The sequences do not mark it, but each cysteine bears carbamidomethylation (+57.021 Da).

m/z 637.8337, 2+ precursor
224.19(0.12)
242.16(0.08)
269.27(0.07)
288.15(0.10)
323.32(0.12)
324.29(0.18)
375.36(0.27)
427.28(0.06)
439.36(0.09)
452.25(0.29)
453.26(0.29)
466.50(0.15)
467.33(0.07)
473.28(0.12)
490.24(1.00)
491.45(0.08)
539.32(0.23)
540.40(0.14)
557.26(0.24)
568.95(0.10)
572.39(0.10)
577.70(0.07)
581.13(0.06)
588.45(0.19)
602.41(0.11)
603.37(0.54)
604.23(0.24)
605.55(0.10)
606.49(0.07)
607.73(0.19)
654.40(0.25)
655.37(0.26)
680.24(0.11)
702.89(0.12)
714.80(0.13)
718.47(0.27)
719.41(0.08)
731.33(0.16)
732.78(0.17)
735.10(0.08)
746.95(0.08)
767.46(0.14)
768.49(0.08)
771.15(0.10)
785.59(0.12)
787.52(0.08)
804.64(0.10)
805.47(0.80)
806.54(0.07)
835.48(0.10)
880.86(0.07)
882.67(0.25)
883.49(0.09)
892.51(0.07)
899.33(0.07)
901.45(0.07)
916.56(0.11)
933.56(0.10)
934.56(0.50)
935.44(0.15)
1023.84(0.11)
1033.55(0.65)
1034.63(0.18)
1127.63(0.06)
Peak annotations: {"y2": 288.15, "y3": 375.36, "y4": 490.24, "y5": 603.37, "y6": 718.47, "y7": 805.47, "y8": 934.56, "y9": 1033.55, "b2": 242.16, "b5": 557.26, "b7": 785.59, "y4-NH3": 473.28, "y7-H2O": 787.52, "y8-H2O": 916.56, "b2-H2O": 224.19, "b3-H2O": 323.32, "b3-NH3": 324.29, "b4-H2O": 452.25, "b4-NH3": 453.26, "b5-H2O": 539.32, "b6-H2O": 654.40, "b6-NH3": 655.37, "b7-H2O": 767.46, "y5 13C": 604.23, "y6 13C": 719.41, "b7-H2O 13C": 768.49, "y7 13C": 806.54, "y8 13C": 935.44, "y9 13C": 1034.63}
Best match: QLVESDIN(+0.98)SLR (fairly high, 90%)
Mods: deamidation on N8; Elemental formula: C53H91N15O21; Calculated mass: 1273.6514 Da; Protein's organism: Homo sapiens; Order not fixed by the main ion series: Q1-L2, L10-R11

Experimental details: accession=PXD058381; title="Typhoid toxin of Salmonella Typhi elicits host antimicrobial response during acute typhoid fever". The biological source of the sample is Homo sapiens. Sample conditions: material: blood plasma, immunodepleted of 14 abundant proteins. Protease for the digest: trypsin. The instrument was LTQ Orbitrap Elite, and the fragmentation method was CID. MS2 resolution: low (0.5 m/z tolerance).